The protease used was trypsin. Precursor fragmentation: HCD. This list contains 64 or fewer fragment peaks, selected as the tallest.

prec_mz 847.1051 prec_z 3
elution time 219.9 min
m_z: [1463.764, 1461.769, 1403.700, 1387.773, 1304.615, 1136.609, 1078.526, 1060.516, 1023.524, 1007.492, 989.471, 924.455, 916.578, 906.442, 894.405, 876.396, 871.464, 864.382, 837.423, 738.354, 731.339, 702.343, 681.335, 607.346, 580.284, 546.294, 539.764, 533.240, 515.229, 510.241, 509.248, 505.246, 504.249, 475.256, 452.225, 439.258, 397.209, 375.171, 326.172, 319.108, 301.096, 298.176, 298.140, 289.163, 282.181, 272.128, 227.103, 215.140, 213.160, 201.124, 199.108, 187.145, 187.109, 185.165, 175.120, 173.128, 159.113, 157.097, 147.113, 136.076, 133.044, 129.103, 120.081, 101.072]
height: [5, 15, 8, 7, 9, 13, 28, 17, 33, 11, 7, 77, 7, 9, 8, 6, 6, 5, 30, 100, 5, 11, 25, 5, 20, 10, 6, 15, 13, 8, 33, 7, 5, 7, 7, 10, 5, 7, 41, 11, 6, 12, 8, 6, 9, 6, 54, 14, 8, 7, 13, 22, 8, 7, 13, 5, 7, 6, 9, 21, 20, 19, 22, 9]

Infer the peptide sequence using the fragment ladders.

The precursor is at m/z 847.1051, its charge is 3+, and its neutral mass is 2538.293 Da.

In the y series, reading runs from the C-terminus and begins at water plus a proton (19.018):
y1 175.120: +156.102 = R
y2 289.163: +114.043 = N
y3 452.225: +163.062 = Y
y4 509.248: +57.023 = G
y5 580.284: +71.036 = A
y6 681.335: +101.051 = T
y7 738.354: +57.019 = G
y8 837.423: +99.069 = V
y9 924.455: +87.032 = S
y10 1023.524: +99.069 = V
y11 1136.609: +113.085 = L/I
y(n) 1461.769: +325.160 = a gap of unknown composition
Delta (MH+ - last y): 1077.53 = a gap of unknown composition

Starting from a proton (1.007), the b series reads from the N-terminus:
b2 215.140: +214.133 = possibly L/I + T
b3 375.171: +160.031 = C(+57.02)
b5 533.240: +158.069 = possibly A + S, or G + T
b7 731.339: +198.099 = possibly P + T
b8 894.405: +163.066 = Y
b9 1007.492: +113.087 = L/I
b10 1078.526: +71.034 = A
b12 1304.615: +226.089 = possibly E + P
b13 1403.700: +99.085 = V

These steps get as far as [214.133]C[Carbamidomethyl][158.069][198.099]YLA[226.089]VLVSVGTAGYNR, leaving the gaps open. L stands for leucine or isoleucine, which have the same mass.

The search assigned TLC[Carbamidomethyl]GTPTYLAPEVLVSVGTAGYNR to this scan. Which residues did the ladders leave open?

- TL: calculated 214.132, observed 214.133
- GT: calculated 158.069, observed 158.069
- PT: calculated 198.100, observed 198.099
- PE: calculated 226.095, observed 226.089
Its calculated mass is 2538.279 Da, and the precursor gives 2538.293.

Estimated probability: 99%
Fragment annotation:
129.103 int VG-CO
133.044 immonium C(cam)
136.076 immonium Y
157.097 int VG
159.113 int VS-CO
175.120 y1
185.165 int VL-CO
187.109 int VS
187.145 a2
199.108 int TP
213.160 int VL
215.140 b2
227.103 int PE
282.181 int LAP
289.163 y2
298.140 int APE
301.096 int C[Carbamidomethyl]GT-H2O
319.108 int C[Carbamidomethyl]GT
326.172 int PEV
375.171 b3
397.209 int APEV
439.258 int PEVL
452.225 y3
475.256 int PTYL
505.246 a5
509.248 y4
515.229 b5-H2O
533.240 b5
546.294 int PTYLA
580.284 y5
681.335 y6
731.339 b7
738.354 y7
837.423 y8
876.396 b8-H2O
894.405 b8
906.442 y9-H2O
924.455 y9
989.471 b9-H2O
1007.492 b9
1023.524 y10
1060.516 b10-H2O
1078.526 b10
1136.609 y11
1304.615 b12
1403.700 b13
1461.769 y14